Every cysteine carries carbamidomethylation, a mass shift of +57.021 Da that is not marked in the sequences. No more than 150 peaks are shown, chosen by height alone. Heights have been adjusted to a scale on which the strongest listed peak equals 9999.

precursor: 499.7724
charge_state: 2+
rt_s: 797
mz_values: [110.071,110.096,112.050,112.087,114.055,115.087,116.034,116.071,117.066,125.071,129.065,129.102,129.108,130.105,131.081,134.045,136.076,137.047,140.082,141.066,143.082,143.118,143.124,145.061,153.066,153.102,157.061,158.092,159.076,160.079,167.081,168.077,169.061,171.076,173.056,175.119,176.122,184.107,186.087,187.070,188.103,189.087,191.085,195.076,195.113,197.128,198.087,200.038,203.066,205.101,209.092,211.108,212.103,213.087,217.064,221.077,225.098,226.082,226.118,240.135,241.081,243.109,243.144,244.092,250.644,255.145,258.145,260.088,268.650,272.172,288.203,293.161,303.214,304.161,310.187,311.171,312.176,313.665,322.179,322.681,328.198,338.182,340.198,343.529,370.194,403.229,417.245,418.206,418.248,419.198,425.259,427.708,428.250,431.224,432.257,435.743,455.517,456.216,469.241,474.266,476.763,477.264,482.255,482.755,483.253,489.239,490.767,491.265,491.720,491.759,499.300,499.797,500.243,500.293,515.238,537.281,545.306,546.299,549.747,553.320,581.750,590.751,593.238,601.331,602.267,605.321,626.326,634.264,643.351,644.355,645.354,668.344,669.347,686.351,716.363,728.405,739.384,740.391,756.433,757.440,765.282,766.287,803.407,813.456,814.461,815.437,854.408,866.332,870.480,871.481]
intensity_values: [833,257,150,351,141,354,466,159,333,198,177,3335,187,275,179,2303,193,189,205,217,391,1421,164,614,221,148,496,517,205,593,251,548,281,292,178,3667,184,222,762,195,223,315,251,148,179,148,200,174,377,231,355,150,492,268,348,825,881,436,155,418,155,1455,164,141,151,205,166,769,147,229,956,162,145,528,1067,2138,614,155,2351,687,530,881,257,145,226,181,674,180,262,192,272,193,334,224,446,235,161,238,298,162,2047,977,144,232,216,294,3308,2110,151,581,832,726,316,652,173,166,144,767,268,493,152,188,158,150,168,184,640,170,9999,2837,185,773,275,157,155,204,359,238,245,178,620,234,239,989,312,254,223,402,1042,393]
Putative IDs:
1) QGGIPNKER [firm, 99%]
Modifications: none
Chemical formula: C41H71N15O14
Theoretical neutral mass: 997.5305 Da
Precursor error: -0.2 ppm
Protein: Sec1-like protein (O62547)
Protein positions: 160-168
Observed mass: 997.530 Da
Termini: one end was not made by the enzyme
Peak annotations: 112.087 R-NH3 immonium | 158.092 a(2) | 168.077 b(2)-H2O | 169.061 b(2)-NH3 | 175.119 y(1) | 176.122 y(1) iso1 | 184.107 int(PN-CO) | 186.087 b(2) | 212.103 int(PN) | 225.098 b(3)-H2O | 226.082 b(3)-NH3 | 240.135 int(KE-H2O) | 243.109 b(3) | 243.144 int(NK) | 258.145 int(KE) | 304.161 y(2) | 313.665 y(5)-NH3^2 | 322.179 y(5)^2 | 322.681 y(5)^2 iso1 | 338.182 b(4)-H2O | 340.198 int(PNK) | 432.257 y(3) | 435.743 y(8)^2 | 469.241 int(PNKE) | 490.767 precursor-H2O^2 | 491.265 precursor-H2O^2 iso1 | 546.299 y(4) | 626.326 y(5)-NH3 | 643.351 y(5) | 644.355 y(5) iso1 | 645.354 y(5) iso2 | 756.433 y(6) | 757.440 y(6) iso1 | 813.456 y(7) | 814.461 y(7) iso1 | 870.480 y(8) | 871.481 y(8) iso1

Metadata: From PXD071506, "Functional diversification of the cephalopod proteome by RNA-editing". Species in the dataset: Homo sapiens and Doryteuthis pealeii. Proteolytic enzyme: trypsin. These are HCD spectra acquired on Orbitrap Exploris 480.